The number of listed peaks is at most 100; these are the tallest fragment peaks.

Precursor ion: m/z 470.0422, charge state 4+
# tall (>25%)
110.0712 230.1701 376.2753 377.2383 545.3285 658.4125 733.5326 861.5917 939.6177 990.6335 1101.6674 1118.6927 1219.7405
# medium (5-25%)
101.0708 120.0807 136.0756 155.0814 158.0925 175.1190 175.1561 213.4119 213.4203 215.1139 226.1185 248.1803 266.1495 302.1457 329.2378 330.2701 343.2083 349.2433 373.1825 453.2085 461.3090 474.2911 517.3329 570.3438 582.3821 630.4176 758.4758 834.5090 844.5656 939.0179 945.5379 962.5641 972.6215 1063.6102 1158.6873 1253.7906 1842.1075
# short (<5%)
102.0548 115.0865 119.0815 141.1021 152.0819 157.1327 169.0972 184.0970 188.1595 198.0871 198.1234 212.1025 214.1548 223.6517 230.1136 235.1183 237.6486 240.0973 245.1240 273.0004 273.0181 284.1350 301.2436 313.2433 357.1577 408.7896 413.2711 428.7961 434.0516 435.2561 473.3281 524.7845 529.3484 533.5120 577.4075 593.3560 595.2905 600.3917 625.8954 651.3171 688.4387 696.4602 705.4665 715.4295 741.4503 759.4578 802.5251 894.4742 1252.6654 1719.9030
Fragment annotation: immonium Q 101.0708, immonium E 102.0548, immonium F 120.0807, internal PA-CO 141.1021, internal PA 169.0972, internal TQ-H2O 212.1025, internal TQ 230.1136, intact tag 230.1701, a1 349.2433, y1 376.2753, b1 377.2383, b2 474.2911, a3 517.3329, b3 545.3285, a4 630.4176, b4 658.4125, y2 733.5326, b5-H2O 741.4503, b5 759.4578, y3-NH3 844.5656, y3 861.5917, y4-H2O 972.6215, y4 990.6335, y5-NH3 1101.6674, y5 1118.6927, y6 1219.7405
Rank 1: [TMT6plex]-FPALTQEQK[TMT6plex]K[TMT6plex]
Conf.: very strong
Formula: C78[13C]12H148N17[15N]3O22
Theoretical neutral mass: 1876.1391 Da
Share of listed intensity explained: 59%
Cleavages seen: 9 of 9
Protein: Fructose-bisphosphate aldolase B (ALDOB, P05062)
Protein positions: 5-14
Neutral mass: 1876.140 Da
Order taken from the database: none

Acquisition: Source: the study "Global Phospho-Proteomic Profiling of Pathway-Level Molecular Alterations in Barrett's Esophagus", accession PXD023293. This sample is of Homo sapiens origin. The sample: material: esophageal biopsy; multiplexed: Barrett's esophagus, paired adjacent normal and non-Barrett's control biopsies. The proteins had been digested by trypsin. The peptides were measured on Q Exactive HF-X. Where isotope peaks gave a fragment's charge, it was converted to its singly charged m/z.